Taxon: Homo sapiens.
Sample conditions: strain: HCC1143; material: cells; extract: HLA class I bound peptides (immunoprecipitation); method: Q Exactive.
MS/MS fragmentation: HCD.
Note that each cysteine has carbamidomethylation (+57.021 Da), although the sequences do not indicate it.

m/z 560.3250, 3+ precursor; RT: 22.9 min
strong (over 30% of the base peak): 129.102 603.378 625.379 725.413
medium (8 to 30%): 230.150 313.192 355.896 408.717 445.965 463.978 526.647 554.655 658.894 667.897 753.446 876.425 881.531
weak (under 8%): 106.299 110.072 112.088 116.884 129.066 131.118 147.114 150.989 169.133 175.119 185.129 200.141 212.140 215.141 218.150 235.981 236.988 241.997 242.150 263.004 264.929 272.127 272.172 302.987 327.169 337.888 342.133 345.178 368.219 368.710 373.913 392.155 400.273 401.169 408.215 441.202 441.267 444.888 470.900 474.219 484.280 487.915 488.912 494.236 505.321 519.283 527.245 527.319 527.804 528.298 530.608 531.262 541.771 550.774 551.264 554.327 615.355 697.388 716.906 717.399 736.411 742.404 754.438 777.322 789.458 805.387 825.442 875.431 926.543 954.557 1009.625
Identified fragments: 112.09 is imm R-NH3, 175.12 is y1, 212.14 is b2-H2O, 230.15 is b2, 272.17 is y2, 313.19 is y5^2, 327.17 is b3-H2O, 342.13 is int(DEP), 345.18 is b3, 368.71 is y6-NH3^2, 400.27 is y3, 441.27 is y7^2, 474.22 is b4, 505.32 is y8^2, 519.28 is b9-NH3^2, 526.65 is y13^3, 527.80 is b9^2, 554.33 is parent-H2O^3, 554.66 is parent-NH3^3, 603.38 is y10^2, 625.38 is y5, 658.89 is y11-H2O^2, 667.90 is y11^2, 716.91 is y12-NH3^2, 725.41 is y12^2, 736.41 is y6-NH3, 753.45 is y6, 789.46 is y13^2, 881.53 is y7, 926.54 is b8, 1009.63 is y8
Possible peptides:
1. TKDEPVKKQPQKPR (confidence 99%)
Chemical formula: C73H127N23O22; Mass error: +0.3 ppm; Matched intensity: 50%; Bond coverage: 11 of 13; Protein match: Ribosome quality control complex subunit NEMF (NEMF, O60524); Residues: 917-930; Precursor neutral mass: 1677.953 Da